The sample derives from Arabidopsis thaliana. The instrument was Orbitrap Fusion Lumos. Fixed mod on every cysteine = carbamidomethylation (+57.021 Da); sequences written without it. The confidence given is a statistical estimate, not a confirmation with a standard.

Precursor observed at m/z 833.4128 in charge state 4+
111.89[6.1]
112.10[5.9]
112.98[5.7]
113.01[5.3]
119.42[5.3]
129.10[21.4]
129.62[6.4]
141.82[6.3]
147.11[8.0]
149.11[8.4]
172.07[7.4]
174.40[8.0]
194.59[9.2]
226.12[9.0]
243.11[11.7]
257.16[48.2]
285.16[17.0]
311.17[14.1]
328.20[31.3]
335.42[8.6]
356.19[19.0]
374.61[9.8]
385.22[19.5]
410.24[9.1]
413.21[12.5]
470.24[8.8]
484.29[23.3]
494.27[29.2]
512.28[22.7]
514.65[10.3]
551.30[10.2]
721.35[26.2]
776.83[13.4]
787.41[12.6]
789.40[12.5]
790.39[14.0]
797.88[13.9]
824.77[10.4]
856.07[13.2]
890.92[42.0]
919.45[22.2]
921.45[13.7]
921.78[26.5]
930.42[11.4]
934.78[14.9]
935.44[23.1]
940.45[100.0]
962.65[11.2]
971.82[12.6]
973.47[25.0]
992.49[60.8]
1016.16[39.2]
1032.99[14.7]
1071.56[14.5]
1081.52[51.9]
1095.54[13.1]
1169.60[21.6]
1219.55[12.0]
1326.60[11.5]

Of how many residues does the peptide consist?
Residue count: 32.

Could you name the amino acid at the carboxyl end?
The residue is lysine (K).

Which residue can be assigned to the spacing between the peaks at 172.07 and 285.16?
Subtraction gives 113.09, which matches the residue mass of leucine or isoleucine (L/I) (113.08).

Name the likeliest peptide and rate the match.
GGGLAGVGPVKM(+15.99)EPGQVSNDQQHGQVQQQQQK
Assignment confidence: confident

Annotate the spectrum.
940.45: y16 2+ | 992.49: y27 3+ | 1081.52: y19 2+ | 257.16: y2-H2O | 890.92: y15 2+ | 1016.16: y28 3+ | 328.20: a5 | 494.27: b7-H2O | 921.78: y24 3+ isotope | 721.35: y19 3+ | 973.47: y26 3+ | 484.29: a7 | 512.28: b7 | 1169.60: b13 | 129.10: y1-H2O | 385.22: y3-H2O | 356.19: b5 | 285.16: b4 | 1032.99: y18 2+ | 1071.56: y9 | 311.17: internal-GVGP | 790.39: y13 2+ | 921.45: y24 3+ | 856.07: y22 3+ | 787.41: y6 | 413.21: b6 | 1219.55: y21 2+ | 551.30: b8-H2O | 147.11: y1 | 172.07: b3